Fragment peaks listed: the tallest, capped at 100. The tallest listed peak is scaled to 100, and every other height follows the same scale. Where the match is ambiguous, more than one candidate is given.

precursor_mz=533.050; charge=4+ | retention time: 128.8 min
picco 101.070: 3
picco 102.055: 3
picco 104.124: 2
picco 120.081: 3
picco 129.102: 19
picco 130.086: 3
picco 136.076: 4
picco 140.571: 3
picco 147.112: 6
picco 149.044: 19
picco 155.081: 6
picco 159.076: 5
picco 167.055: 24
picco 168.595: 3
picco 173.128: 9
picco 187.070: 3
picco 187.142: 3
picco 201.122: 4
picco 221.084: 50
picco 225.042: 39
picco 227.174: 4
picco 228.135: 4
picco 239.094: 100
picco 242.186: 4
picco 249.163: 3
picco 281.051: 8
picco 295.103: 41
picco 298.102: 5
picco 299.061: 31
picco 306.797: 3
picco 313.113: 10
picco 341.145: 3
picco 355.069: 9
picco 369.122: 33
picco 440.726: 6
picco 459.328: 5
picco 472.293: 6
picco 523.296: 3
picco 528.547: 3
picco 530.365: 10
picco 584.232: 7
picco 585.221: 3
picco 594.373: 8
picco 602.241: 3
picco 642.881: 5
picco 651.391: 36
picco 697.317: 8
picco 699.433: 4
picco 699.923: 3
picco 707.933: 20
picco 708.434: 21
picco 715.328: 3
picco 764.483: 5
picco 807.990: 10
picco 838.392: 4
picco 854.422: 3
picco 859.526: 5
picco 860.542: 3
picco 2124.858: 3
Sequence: QADAESIINSLKESIAALKK, 90%
Calculated monoisotopic mass: 2128.1739 Da; Intensity explained: 30%; Bonds covered: 9 of 19; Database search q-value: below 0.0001; Taxon: Bacteroides intestinalis; Neutral mass: 2128.171 Da
Matched peaks:
mz,ion
147.112,y1
459.328,y4
530.365,y5
859.526,y8
594.373,y11 2+
651.391,y12 2+
707.933,y13 2+
472.293,y13 3+
764.483,y14 2+
807.990,y15 2+
602.241,b6
715.328,b7
129.102,y1-H2O
130.086,y1-NH3
642.881,y12-NH3 2+
298.102,b3-NH3
584.232,b6-H2O
585.221,b6-NH3
697.317,b7-H2O
101.070,a1
528.547,prec-H2O 4+
102.055,imm. E
708.434,y13 2+ isotope

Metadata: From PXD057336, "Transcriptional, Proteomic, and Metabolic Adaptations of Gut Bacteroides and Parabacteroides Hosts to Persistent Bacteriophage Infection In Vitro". Proteins were cut into peptides with trypsin. Note that the data were acquired on Orbitrap Exploris 480 with HCD fragmentation.